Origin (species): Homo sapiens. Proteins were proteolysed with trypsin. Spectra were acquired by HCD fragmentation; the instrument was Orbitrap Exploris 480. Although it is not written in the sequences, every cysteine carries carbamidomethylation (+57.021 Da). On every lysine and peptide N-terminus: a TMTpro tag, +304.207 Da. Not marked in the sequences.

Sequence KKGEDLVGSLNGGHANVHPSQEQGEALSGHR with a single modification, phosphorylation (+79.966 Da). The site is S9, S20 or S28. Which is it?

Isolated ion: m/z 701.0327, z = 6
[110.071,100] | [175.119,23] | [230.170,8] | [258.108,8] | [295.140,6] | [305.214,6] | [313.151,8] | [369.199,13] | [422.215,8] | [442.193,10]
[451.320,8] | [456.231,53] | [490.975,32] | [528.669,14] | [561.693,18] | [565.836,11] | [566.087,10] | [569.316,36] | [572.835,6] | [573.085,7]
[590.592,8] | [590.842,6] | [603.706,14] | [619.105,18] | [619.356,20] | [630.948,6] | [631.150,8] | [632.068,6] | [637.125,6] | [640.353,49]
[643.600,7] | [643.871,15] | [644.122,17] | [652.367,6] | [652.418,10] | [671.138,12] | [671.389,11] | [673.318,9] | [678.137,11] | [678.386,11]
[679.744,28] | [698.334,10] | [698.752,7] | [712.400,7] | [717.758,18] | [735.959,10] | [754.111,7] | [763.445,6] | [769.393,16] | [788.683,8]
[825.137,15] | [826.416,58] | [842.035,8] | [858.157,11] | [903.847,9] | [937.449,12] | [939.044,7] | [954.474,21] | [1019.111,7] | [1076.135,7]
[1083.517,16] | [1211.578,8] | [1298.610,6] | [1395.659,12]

S9 fits y13++ at 698.334, y12 at 1298.610 and y13 at 1395.659; the alternative, S20, fails to. The ions y4 at 456.231, y6 at 640.353 and y8 at 826.416 fit S9 and not S28. KKGEDLVGS[+79.9663]LNGGHANVHPSQEQGEALSGHR, with S9 as the site.

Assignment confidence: confident, 99%
Annotation: {"110.071": "imm. H", "175.119": "y1", "258.108": "internal-QE", "295.140": "internal-PSQ-H2O", "305.214": "cleaved tag", "313.151": "internal-PSQ", "369.199": "y3", "422.215": "internal-HANV", "442.193": "internal-PSQE", "456.231": "y4", "490.975": "b5+++", "528.669": "b6+++", "561.693": "b7+++", "569.316": "y5", "640.353": "y6", "698.334": "y13++", "735.959": "b5++", "769.393": "y7", "826.416": "y8", "842.035": "b7++", "937.449": "y9-NH3", "954.474": "y9", "1083.517": "y10", "1211.578": "y11", "1298.610": "y12", "1395.659": "y13"}